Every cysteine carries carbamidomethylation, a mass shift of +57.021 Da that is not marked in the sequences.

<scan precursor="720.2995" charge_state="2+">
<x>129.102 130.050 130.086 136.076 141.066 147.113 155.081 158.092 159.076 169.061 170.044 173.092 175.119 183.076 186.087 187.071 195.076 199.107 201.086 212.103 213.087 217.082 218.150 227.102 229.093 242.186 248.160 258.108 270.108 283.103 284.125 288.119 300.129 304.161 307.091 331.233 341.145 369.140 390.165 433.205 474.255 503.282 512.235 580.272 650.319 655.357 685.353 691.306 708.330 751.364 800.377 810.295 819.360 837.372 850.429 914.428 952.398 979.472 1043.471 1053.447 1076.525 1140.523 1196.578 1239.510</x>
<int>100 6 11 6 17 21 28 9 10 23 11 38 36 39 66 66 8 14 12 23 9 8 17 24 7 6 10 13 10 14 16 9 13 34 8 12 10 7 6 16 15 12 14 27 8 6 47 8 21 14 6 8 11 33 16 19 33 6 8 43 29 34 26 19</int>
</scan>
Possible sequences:
#1 EAGETDEQFEER (99%)
Modified residues: none
Formula: C58H86N16O27
Error: -0.3 ppm
Share of listed intensity explained: 33%
Cleavages seen: 10 of 11
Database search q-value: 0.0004
Stretches of unproven order: E1-A2
Matched peaks: 175.119 = y1, 304.161 = y2, 433.205 = y3, 580.272 = y4, 708.330 = y5, 837.372 = y6, 952.398 = y7, 1053.447 = y8, 1239.510 = y10, 201.086 = b2, 258.108 = b3, 158.092 = y1-NH3, 691.306 = y5-NH3, 819.360 = y6-H2O, 183.076 = b2-H2O, 369.140 = b4-H2O, 173.092 = a2, 270.108 = internal-GET-H2O, 288.119 = internal-GET

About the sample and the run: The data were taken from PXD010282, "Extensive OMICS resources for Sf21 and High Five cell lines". The study's record names Spodoptera frugiperda and Trichoplusia ni. The sample: strain: Sf21; material: cells; extract: tryptic peptides, high pH reversed-phase prefractionated; method: MaxQuant Andromeda peak list, HCD FTMS. The peptides result from digestion with trypsin. The peak lists were processed by MaxQuant, which moves fragments of known charge to their 1+ m/z.